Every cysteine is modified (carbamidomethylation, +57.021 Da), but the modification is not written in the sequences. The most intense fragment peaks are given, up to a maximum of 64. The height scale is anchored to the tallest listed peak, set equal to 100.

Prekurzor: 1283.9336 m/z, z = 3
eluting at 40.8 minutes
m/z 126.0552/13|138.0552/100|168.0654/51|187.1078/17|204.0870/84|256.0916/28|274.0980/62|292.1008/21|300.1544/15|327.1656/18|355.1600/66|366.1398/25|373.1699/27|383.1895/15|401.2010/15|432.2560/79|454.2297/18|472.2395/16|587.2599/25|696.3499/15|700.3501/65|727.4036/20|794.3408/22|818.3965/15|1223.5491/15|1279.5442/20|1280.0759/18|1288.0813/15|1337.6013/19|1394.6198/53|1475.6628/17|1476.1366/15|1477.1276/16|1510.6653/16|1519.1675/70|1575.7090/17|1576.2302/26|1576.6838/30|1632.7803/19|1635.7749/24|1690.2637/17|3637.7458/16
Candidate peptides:
#1 ADSVVDLLSYNVQGSGETTYDHKNTFTLSCDGSLR - fairly high
Mods: only the fixed ones; Mass error: -0.2 ppm; Backbone bonds with an ion: 11 of 34; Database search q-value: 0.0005; Source protein: Apolipoprotein B-100 (APOB, P04114); Position in protein: 1393-1427; Neutral mass: 3848.779 Da; Order not shown by the fragments: A1-S3, Y10-Q13, G14-D21, H22-L28, S29-D31, G32-R35
Annotation: y4 = 432.2560, y7 = 794.3408, y14 = 1635.7749, y14++ = 818.3965, y22++ = 1223.5491, y26++ = 1475.6628, y27++ = 1519.1675, y28++ = 1575.7090, b3 = 274.0980, b4 = 373.1699, b5 = 472.2395, b6 = 587.2599, b7 = 700.3501, y27-NH3++ = 1510.6653, b3-H2O = 256.0916, b4-H2O = 355.1600, b5-H2O = 454.2297, internal-SV = 187.1078, internal-DSVV = 401.2010

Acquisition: Sample source (organism): Homo sapiens. Recorded for this sample: material: HDL from plasma; clinical group: hemodialysis, non-diabetic. Proteolysis: trypsin. Instrument for these spectra: Q Exactive.